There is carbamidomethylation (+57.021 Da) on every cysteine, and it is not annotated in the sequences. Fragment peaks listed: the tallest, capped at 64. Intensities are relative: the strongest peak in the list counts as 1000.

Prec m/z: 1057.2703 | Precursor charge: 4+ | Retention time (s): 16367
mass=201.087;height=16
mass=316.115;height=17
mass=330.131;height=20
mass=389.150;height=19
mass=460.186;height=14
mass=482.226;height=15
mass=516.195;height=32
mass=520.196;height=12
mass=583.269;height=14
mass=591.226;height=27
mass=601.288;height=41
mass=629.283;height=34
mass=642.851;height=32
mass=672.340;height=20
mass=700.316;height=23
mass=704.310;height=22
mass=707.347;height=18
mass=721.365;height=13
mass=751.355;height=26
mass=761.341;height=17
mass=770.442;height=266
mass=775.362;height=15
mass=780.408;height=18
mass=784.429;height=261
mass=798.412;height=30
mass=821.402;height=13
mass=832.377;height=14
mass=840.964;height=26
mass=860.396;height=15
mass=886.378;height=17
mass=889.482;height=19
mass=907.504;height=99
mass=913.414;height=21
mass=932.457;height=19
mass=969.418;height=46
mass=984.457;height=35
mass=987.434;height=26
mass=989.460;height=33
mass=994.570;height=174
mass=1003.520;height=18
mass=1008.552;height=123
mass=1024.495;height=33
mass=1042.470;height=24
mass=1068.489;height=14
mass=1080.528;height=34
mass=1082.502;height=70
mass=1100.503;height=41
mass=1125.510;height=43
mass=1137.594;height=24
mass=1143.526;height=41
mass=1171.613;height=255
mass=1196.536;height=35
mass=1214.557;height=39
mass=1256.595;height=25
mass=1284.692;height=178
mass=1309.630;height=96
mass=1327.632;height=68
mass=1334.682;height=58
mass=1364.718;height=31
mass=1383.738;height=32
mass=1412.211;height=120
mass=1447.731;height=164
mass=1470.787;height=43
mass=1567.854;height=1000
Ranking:
1. AEEEGIACVEMIAGVGEGHVNYETIPSVIYTHPEIAGVGK (probable)
PTMs: only the fixed ones
Elemental formula: C185H289N47O62S2
Monoisotopic mass: 4225.0348 Da
Error: +4.1 ppm
Matched intensity: 67%
Bonds covered: 15 of 39
Protein match: Dihydrolipoyl dehydrogenase (BN1205_043130, B9QF24)
Position in protein: 375-414
Organism: Toxoplasma gondii
Precursor neutral mass: 4225.052 Da
Stretches of unproven order: A1-E2, E4-G5, C8-I12, G14-T24, S27-V28, P33-K40
Ion assignments:
ion	m/z
b2	201.087
internal-EEG	316.115
b3	330.131
internal-CVE	389.150
internal-ACVE	460.186
b5	516.195
a6	601.288
b6	629.283
y12²⁺	642.851
b7	700.316
y8	770.442
y15²⁺	784.429
y16²⁺	840.964
y9-H2O	889.482
y9	907.504
y10	1008.552
b21-NH3²⁺	1068.489
y11	1171.613
y12	1284.692
y27²⁺	1412.211
y28²⁺	1447.731
y14	1470.787
y15	1567.854

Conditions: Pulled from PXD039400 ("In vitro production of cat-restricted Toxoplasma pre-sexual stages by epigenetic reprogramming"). Organisms in this study: Homo sapiens and Toxoplasma gondii RH. Sample details: strain: RH AP2XII-1 mAID / AP2XI-2 mAID; material: infected human foreskin fibroblast cells; genotype: AP2XII-1 and AP2XI-2 conditional double knockdown (auxin-inducible degron); treatment: indole-3-acetic acid (AP2 depletion); time: 48 h; medium: DMEM with 10% fetal bovine serum. The digest was prepared with trypsin. The mass spectrometer was Q Exactive HF.